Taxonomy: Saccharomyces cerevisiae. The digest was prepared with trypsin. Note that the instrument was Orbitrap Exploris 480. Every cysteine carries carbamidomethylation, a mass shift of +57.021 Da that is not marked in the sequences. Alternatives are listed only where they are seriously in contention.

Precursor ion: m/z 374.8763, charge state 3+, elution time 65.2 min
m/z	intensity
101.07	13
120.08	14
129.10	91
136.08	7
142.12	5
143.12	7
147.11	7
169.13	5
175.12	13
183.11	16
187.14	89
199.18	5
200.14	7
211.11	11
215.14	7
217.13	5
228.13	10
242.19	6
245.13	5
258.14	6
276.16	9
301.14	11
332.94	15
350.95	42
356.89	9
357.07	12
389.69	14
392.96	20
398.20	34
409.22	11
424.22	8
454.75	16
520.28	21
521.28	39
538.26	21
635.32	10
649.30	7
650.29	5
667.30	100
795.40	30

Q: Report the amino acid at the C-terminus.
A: Arginine, R.

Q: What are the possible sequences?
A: TILKEESFR, probability 0.99

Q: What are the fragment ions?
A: 120.08 = imm. F, 175.12 = y1, 187.14 = a2, 215.14 = b2, 242.19 = int. LK, 258.14 = int. KE, 389.69 = y6-NH3^2, 398.20 = y6^2, 409.22 = y3, 454.75 = y7^2, 538.26 = y4, 649.30 = y5-H2O, 667.30 = y5, 795.40 = y6

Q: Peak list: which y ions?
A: y1, y3, y4, y5, y6 and y7.

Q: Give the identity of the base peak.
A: mz=667.30; ion=y5; description=the last 5 residues (EESFR), charge 1+

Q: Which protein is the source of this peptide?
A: Mitochondrial aspartate-glutamate transporter AGC1 (AGC1, Q12482), residues 775 to 783.